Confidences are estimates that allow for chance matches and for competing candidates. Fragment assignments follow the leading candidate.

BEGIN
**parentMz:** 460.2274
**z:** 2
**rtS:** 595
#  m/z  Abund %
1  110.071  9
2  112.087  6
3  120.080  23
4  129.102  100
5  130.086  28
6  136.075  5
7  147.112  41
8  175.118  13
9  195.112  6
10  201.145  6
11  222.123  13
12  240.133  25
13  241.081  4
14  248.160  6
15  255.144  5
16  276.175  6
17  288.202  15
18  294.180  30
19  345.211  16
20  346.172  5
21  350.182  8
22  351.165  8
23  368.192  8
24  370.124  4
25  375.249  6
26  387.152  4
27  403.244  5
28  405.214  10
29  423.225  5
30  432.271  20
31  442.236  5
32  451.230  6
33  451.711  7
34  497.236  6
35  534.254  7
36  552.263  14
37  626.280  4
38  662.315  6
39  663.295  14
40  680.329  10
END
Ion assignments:
- 147.112: y1 +K
- 294.180: y2 +F
- 423.225: y3 +E
- 552.263: y4 +E
- 680.329: y5 +Q
- 240.133: b2 +(pyro)-QK
- 368.192: b3 +Q
- 497.236: b4 +E
- 626.280: b5 +E
- 129.102: y1-H2O
- 130.086: y1-NH3
- 405.214: y3-H2O
- 534.254: y4-H2O
- 662.315: y5-H2O
- 663.295: y5-NH3
- 222.123: b2-H2O
- 350.182: b3-H2O
- 351.165: b3-NH3
- 451.230: precursor-H2O++
- 451.711: precursor-NH3++
- 387.152: QEE internal
- 120.080: imm(F)
Possible identities: {"(pyro)-QKQEEFK": "99%"}
Modifications: cyclisation to pyroglutamate on the N-terminus
Chemical formula: C41H62N10O14
Precursor error: -4.8 ppm
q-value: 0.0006
Source protein: Eukaryotic translation initiation factor 5B (EIF5B, O60841)
Residues: 1079-1085

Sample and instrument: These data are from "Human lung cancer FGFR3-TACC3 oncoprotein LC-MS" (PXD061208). The sample material stems from Homo sapiens. Conditions of this sample: strain: A549; material: cell lysate immunoprecipitate; genotype: FGFR3 overexpression; extract: anti-FLAG immunoprecipitation. Proteins were cut into peptides with trypsin. Acquired on Orbitrap Exploris 480 with HCD.